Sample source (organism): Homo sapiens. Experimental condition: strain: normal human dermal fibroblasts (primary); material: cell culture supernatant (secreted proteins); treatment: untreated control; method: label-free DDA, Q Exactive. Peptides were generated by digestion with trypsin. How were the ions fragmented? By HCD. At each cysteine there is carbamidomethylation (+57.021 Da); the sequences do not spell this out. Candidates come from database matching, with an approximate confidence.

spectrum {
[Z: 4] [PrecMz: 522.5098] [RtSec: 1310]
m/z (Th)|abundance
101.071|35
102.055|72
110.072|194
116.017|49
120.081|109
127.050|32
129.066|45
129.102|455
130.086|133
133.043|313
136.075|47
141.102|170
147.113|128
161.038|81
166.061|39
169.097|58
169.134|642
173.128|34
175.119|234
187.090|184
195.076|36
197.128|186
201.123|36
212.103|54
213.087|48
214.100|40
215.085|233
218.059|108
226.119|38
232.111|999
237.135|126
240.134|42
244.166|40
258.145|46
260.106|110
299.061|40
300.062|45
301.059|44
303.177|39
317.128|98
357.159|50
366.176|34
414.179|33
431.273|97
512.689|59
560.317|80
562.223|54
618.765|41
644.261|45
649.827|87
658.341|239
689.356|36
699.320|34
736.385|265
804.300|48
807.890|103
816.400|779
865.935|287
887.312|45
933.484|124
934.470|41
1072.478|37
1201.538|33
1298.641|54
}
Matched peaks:
101.071,Q immonium
102.055,E immonium
120.081,F immonium
133.043,a1
169.134,internal-VP-CO
175.119,y1
197.128,internal-VP
218.059,internal-CG
232.111,a2
240.134,internal-EK-H2O
258.145,internal-EK
260.106,b2
303.177,y2
317.128,internal-VCG
357.159,b3
414.179,internal-PVCG
431.273,y3
560.317,y4
649.827,y10-NH3²⁺
658.341,y10²⁺
689.356,y5
736.385,y12²⁺
807.890,y13-NH3²⁺
816.400,y13²⁺
865.935,y14²⁺
933.484,y7
1298.641,y10-NH3
Interpretation: CVPVCGVPREPFEEKQR (99%)
Mods: only the fixed ones | Molecular formula: C89H143N27O27S2 | Theoretical neutral mass: 2086.0088 Da | Intensity explained: 64% | Bonds covered: 11 of 16 | Measured neutral mass: 2086.010 Da